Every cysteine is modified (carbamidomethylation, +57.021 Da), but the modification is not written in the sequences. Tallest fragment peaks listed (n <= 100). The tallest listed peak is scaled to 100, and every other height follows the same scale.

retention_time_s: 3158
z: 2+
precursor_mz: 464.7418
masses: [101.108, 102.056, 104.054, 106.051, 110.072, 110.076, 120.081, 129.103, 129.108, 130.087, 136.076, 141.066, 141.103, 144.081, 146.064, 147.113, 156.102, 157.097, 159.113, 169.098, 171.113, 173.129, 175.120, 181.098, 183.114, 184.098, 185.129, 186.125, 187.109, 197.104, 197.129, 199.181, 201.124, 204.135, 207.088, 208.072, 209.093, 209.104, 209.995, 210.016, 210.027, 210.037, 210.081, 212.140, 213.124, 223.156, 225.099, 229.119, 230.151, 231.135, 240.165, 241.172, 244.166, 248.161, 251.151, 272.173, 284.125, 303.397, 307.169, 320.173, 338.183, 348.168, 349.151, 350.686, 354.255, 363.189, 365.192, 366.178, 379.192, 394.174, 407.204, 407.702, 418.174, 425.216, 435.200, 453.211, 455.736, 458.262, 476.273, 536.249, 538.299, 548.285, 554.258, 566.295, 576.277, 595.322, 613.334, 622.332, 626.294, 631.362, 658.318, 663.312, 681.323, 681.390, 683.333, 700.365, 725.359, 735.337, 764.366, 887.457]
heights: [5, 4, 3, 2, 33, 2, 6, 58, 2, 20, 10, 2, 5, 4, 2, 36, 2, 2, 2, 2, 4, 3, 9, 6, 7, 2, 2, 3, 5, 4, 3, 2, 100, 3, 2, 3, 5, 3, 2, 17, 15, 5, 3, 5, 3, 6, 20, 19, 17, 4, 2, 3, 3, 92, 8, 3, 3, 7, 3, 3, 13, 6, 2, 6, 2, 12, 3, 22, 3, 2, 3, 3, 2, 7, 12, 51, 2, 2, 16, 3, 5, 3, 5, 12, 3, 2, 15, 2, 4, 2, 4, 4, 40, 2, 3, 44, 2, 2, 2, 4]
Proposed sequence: DLSHIDTK (0.99)
Modifications: none
Formula: C39H65N11O15
Calculated mass: 927.4662 Da
Share of listed intensity explained: 74%
Bond coverage: 6 of 7
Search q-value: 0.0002
Source protein: Malate dehydrogenase, mitochondrial (Mdh2, Q9VEB1)
Protein's organism: Drosophila melanogaster
Neutral mass: 927.469 Da
Residues whose order the peaks leave open: D1-L2
Matched peaks: 201.124 is a(2); 248.161 is y(2); 129.103 is y(1)-H2O; 453.211 is b(4); 700.365 is y(6); 681.323 is b(6); 147.113 is y(1); 110.072 is H immonium; 366.178 is internal HID; 130.087 is y(1)-NH3; 225.099 is internal SH; 229.119 is b(2); 230.151 is y(2)-H2O; 476.273 is y(4); 613.334 is y(5); 338.183 is internal LSH; 566.295 is b(5); 363.189 is y(3); 435.200 is b(4)-H2O; 251.151 is internal HI; 425.216 is a(4); 350.686 is y(6)^2; 223.156 is internal HI-CO; 538.299 is a(5); 101.108 is K immonium; 663.312 is b(6)-H2O; 231.135 is y(2)-NH3; 197.104 is internal SH-CO; 320.173 is internal LSH-H2O; 683.333 is y(6)-NH3; 307.169 is y(5)^2; 548.285 is b(5)-H2O; 458.262 is y(4)-H2O; 455.736 is p-H2O^2; 207.088 is internal SH-H2O; 595.322 is y(5)-H2O; 764.366 is b(7)-H2O

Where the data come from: The sample under study is from Drosophila melanogaster. Enzyme used for proteolysis: trypsin. Dissociation method: HCD.